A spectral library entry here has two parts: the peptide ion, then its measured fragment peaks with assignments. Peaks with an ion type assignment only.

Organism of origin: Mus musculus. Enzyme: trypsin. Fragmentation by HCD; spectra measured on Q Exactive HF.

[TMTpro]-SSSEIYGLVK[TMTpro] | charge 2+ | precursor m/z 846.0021
305.216	248	tag ion
451.322	999	y1
695.357	868	b4
720.498	638	y4
780.445	210	a5
808.441	697	b5
883.561	162	y5
1028.524	581	b7
1141.612	214	b8
Conf.: secure

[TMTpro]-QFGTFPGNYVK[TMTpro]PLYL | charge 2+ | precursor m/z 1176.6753
136.076	155	imm. Y
183.150	92	PL-CO internal
211.145	229	PL internal
269.126	93	PGN internal
295.167	208	y2
305.215	815	tag ion
405.280	263	a1
432.189	182	PGNY internal
433.275	999	b1
505.305	160	y4
552.349	261	a2
580.345	421	b2
637.367	334	b3
643.448	154	K[TMTpro]PL internal
710.421	227	a4
720.404	206	b4-H2O
738.415	765	b4
857.490	570	a5
867.474	258	b5-H2O
885.484	672	b5
924.523	327	b11++
937.611	407	y5
963.563	617	PGNYVK[TMTpro] internal
1153.601	260	b8
1316.662	159	b9
Conf.: secure